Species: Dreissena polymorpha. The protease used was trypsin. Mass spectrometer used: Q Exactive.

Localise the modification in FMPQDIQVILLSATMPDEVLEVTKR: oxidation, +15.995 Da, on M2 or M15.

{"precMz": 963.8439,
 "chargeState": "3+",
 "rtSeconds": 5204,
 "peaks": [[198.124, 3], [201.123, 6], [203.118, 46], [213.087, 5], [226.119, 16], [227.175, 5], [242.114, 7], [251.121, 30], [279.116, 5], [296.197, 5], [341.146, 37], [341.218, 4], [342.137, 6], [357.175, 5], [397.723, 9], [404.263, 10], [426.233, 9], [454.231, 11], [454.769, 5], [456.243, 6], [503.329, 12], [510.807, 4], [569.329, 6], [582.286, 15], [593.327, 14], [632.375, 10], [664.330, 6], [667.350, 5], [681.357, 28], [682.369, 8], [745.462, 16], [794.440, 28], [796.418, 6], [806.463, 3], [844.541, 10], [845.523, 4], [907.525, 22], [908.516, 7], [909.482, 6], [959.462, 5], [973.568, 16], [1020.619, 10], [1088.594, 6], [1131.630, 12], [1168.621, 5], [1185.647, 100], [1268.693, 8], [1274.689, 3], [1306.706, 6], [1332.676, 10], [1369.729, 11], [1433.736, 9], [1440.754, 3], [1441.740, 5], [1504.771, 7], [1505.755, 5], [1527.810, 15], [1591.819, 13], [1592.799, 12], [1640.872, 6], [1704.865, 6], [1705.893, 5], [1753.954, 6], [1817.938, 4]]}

Compatible with y11 at 1332.676, y12 at 1433.736 and y14 at 1591.819: M15. Not compatible: M2. The modification is located at M15, i.e. FMPQDIQVILLSATM[+15.9949]PDEVLEVTKR.

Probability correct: 0.99
Assigned peaks:
* 198.124 = internal-PQ-CO
* 201.123 = internal-LS
* 213.087 = internal-PD
* 226.119 = internal-PQ
* 227.175 = internal-IL
* 251.121 = a2
* 279.116 = b2
* 341.146 = internal-PQD
* 341.218 = internal-IQV
* 357.175 = internal-QDI
* 404.263 = y3
* 454.231 = internal-PQDI
* 456.243 = internal-DIQV
* 503.329 = y4
* 582.286 = internal-PQDIQ
* 593.327 = y10++
* 632.375 = y5
* 681.357 = internal-PQDIQV
* 745.462 = y6
* 796.418 = y14++
* 844.541 = y7
* 909.482 = y16++
* 959.462 = b8
* 973.568 = y8
* 1088.594 = y9
* 1168.621 = b10-NH3
* 1185.647 = b10
* 1268.693 = y11-CH4SO
* 1332.676 = y11
* 1369.729 = y12-CH4SO
* 1433.736 = y12
* 1504.771 = y13
* 1527.810 = y14-CH4SO
* 1591.819 = y14
* 1640.872 = b15-CH4SO
* 1704.865 = b15
* 1817.938 = y16